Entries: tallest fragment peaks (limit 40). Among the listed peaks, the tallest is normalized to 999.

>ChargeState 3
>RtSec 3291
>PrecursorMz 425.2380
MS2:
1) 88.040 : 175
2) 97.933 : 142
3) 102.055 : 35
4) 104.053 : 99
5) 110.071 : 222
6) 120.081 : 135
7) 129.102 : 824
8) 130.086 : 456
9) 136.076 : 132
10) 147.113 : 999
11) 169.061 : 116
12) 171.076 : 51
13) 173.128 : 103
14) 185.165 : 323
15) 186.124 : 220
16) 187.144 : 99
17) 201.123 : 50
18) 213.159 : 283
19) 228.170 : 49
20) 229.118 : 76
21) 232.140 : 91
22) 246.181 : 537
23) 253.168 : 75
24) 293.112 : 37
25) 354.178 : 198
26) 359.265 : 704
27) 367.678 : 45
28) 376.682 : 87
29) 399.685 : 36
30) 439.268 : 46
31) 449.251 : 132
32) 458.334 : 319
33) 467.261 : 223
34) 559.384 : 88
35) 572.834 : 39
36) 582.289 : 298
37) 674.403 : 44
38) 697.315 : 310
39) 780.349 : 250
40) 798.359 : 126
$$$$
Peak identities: [(88.040, "imm D"), (102.055, "a1"), (129.102, "y1-H2O"), (130.086, "y1-NH3"), (147.113, "y1"), (169.061, "b2-H2O"), (173.128, "int TV-CO"), (185.165, "int VL-CO"), (186.124, "int GK"), (201.123, "int TV"), (213.159, "int VL"), (228.170, "y2-H2O"), (229.118, "int LD"), (246.181, "y2"), (354.178, "b4-H2O"), (359.265, "y3"), (399.685, "b8-H2O^2+"), (458.334, "y4"), (467.261, "b5-H2O"), (559.384, "y5"), (572.834, "y11^2+"), (582.289, "b6-H2O"), (674.403, "y6"), (697.315, "b7-H2O"), (798.359, "b8-H2O")]
Putative IDs: {"EGGKLDDTVLVK": 0.99}
PTMs: none | Formula: C55H96N14O20 | Monoisotopic mass: 1272.6925 Da | Precursor mass error: -0.3 ppm | Bonds covered: 7 of 11 | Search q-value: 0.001 | Neutral mass: 1272.692 Da

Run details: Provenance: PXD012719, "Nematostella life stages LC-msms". This sample is of Nematostella vectensis origin. Protease used: trypsin. Fragmentation was carried out by HCD, with Q Exactive as the instrument.